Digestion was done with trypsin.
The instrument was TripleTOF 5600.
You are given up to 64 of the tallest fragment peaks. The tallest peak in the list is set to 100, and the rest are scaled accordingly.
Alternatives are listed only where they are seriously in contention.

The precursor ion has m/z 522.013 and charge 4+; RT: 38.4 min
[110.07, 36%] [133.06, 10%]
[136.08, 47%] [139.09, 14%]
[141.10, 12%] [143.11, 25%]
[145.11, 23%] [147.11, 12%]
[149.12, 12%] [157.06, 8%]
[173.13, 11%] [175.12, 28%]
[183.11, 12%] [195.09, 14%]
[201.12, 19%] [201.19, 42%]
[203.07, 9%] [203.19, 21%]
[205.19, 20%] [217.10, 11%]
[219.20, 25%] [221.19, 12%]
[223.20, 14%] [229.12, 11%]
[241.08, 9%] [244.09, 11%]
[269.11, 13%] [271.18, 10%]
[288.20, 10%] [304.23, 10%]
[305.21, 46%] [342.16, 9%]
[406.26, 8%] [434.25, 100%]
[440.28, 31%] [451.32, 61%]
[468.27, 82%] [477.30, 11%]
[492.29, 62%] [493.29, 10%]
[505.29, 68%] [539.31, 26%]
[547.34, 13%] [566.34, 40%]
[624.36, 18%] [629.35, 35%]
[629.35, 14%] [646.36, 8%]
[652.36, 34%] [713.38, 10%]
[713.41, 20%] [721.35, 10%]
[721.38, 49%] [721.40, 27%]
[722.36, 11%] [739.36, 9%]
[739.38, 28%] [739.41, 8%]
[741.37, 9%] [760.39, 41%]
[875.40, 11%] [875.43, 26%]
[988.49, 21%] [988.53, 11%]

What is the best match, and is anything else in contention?
1. (+304.21)-YASDQEVLDMHGFLR, 0.99

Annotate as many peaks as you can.
110.07 -> immonium H | 136.08 -> immonium Y | 175.12 -> y1 | 271.18 -> y2-NH3 | 288.20 -> y2 | 305.21 -> intact tag | 440.28 -> a1 | 468.27 -> b1 | 492.29 -> y4 | 539.31 -> b2 | 629.35 -> y5 | 713.38 -> a4 | 721.35 -> y12-H2O²⁺ | 741.37 -> b4 | 760.39 -> y6 | 875.43 -> y7 | 988.49 -> y8

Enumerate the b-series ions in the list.
b1, b2 and b4.

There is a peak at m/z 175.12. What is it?
The ion at m/z 175.12 is y1, corresponding to the last residue (R), charge 1+.

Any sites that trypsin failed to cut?
No.

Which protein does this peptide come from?
Promyelocytic leukemia (PML, A0ABI7YN18), residues 335 to 349.